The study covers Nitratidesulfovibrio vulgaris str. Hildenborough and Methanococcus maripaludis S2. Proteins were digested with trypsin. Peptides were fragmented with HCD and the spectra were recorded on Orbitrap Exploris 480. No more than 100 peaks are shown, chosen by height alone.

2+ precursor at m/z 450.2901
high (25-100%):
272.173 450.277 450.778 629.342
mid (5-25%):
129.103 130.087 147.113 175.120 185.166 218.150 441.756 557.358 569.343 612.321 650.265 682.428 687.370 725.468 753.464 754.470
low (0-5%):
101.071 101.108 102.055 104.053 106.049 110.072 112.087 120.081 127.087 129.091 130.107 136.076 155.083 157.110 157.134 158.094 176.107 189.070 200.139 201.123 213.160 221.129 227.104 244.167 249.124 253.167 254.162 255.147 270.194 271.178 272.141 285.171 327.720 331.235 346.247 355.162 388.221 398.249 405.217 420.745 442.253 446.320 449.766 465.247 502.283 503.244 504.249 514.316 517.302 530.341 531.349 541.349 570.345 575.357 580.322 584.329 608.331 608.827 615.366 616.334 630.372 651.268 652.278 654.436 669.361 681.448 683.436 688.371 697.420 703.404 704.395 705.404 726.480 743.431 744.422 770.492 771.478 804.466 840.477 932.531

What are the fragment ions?
* 147.11 = y1
* 218.15 = y2
* 331.24 = y3
* 517.30 = y5
* 270.19 = b2
* 569.34 = b5
* 285.17 = b5^2
* 682.43 = b6
* 753.46 = b7
* 129.10 = y1-18
* 130.09 = y1-17
* 200.14 = y2-18
* 201.12 = y2-17
* 253.17 = b2-17
* 541.35 = a5
* 654.44 = a6
* 725.47 = a7
* 101.11 = imm. K
* 102.06 = imm. E
* 112.09 = imm. R-17
* 130.11 = y1-18 iso1
* 570.35 = b5 iso1
* 683.44 = b6 iso1
* 754.47 = b7 iso1

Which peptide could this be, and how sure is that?
  IRIGEIAK (0.98)